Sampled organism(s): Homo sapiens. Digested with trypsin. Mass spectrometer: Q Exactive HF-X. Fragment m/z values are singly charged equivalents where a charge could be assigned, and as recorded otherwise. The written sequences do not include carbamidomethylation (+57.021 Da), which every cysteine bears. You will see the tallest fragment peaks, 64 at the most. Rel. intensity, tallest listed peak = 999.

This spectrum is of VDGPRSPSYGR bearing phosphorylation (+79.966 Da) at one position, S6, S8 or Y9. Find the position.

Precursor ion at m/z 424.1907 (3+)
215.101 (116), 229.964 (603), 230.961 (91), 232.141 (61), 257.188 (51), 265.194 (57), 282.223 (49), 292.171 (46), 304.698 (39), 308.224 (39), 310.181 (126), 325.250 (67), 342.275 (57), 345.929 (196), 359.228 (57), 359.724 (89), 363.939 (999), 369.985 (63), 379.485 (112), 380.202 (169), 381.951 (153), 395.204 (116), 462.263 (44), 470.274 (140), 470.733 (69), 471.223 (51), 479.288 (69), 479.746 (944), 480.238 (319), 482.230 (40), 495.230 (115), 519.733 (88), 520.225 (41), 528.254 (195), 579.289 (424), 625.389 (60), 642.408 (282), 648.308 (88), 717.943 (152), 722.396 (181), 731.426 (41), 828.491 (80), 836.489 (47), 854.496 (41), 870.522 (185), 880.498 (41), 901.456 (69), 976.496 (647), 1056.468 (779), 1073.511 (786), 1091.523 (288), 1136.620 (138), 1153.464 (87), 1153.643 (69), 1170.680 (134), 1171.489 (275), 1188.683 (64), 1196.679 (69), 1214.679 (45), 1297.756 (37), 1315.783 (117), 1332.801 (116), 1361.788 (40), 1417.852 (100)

It is on S6, making the peptide VDGPRS[+79.9663]PSYGR. For y4 at 482.230 and y5 at 579.289, S6 gives a match and placement on S8 gives none. There is a fit between y3 at 395.204, y4 at 482.230 and y5 at 579.289 and S6, and none between y3 at 395.204, y4 at 482.230 and y5 at 579.289 and Y9.

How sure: 0.99
Assignments:
| m/z | ion |
|---|---|
| 215.101 | b2 |
| 232.141 | y2 |
| 395.204 | y3 |
| 471.223 | b9-H3PO4 2+ |
| 479.746 | y9-H3PO4 2+ |
| 482.230 | y4 |
| 519.733 | y9-H2O 2+ |
| 520.225 | b9 2+ |
| 579.289 | y5 |
| 648.308 | y6-H3PO4 |
| 901.456 | y8-H3PO4 |
| 1056.468 | y9 |
| 1073.511 | y10-H3PO4 |
| 1153.464 | y10-H2O |
| 1171.489 | y10 |